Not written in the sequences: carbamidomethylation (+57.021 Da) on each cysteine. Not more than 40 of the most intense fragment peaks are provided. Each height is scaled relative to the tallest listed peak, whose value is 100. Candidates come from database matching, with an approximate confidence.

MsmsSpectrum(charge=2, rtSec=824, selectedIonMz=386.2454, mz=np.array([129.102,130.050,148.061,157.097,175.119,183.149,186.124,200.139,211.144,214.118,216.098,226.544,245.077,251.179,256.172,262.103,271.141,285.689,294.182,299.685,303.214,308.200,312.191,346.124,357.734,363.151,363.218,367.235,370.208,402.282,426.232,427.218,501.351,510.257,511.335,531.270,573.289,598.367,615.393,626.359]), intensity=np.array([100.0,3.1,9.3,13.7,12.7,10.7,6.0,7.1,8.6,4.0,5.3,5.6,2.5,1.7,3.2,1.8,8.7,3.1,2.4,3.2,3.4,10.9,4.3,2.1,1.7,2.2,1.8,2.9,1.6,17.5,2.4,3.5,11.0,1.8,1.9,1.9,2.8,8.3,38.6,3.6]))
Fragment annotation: 175.12 -> y1 +R | 303.21 -> y2 +K | 402.28 -> y3 +V | 501.35 -> y4 +V | 251.18 -> y4^2+ | 615.39 -> y5 +N | 308.20 -> y5^2+ | 357.73 -> y6^2+ +V | 157.10 -> b2 +GV | 271.14 -> b3 +N | 370.21 -> b4 +V | 598.37 -> y5-17 | 299.69 -> y5-17^2+ | 129.10 -> a2 | 186.12 -> internal VN-28 | 214.12 -> internal VN
Possible peptides:
1. GVNVVKR, secure
Calculated monoisotopic mass: 770.4763 Da | Error: -0.0 ppm | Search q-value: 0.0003 | Observed mass: 770.476 Da | Stretches of unproven order: none

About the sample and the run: Taxon: Fervidobacterium pennivorans DSM 9078. Experimental condition: strain: DSM 9078; genome: CP003260. Peptides were produced with trypsin as the protease. The instrument used was Orbitrap Exploris 480.